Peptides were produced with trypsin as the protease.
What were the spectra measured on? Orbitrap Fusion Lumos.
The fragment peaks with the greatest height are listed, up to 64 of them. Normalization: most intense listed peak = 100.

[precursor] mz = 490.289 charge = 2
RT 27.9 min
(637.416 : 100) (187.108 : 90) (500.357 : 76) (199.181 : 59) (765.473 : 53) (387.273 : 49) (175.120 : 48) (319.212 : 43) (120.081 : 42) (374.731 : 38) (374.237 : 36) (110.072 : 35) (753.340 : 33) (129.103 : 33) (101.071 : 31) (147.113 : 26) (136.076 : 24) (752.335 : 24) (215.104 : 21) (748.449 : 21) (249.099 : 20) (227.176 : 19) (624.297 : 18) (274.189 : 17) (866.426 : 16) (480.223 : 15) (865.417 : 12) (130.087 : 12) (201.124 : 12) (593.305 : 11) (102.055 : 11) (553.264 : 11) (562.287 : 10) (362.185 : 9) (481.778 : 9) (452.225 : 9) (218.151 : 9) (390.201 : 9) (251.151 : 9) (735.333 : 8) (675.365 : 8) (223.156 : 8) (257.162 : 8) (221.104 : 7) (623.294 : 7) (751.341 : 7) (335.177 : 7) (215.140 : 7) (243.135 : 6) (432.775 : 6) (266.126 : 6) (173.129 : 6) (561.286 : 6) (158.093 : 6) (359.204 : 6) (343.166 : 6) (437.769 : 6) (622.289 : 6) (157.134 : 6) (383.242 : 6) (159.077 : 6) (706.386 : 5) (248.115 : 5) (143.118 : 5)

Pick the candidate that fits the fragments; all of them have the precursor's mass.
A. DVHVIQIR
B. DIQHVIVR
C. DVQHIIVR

The answer is DVQHIIVR, option C. b and y ions matched to peaks: 5 for A, 6 for B and 14 for C.

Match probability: 0.99
Identified fragments:
- 637.416: y5
- 187.108: a2
- 500.357: y4
- 199.181: internal-II-28
- 765.473: y6
- 387.273: y3
- 175.120: y1
- 319.212: y5(2+)
- 374.731: y6-17(2+)
- 110.072: Imm-H
- 101.071: Imm-Q
- 215.104: b2
- 748.449: y6-17
- 227.176: internal-II
- 274.189: y2
- 480.223: b4
- 593.305: b5
- 481.778: precursor-17(2+)
- 452.225: a4
- 251.151: internal-HI
- 223.156: internal-HI-28
- 257.162: y2-17
- 432.775: y7(2+)
- 266.126: internal-QH
- 158.093: y1-17
- 343.166: b3
- 383.242: y6(2+)
- 706.386: b6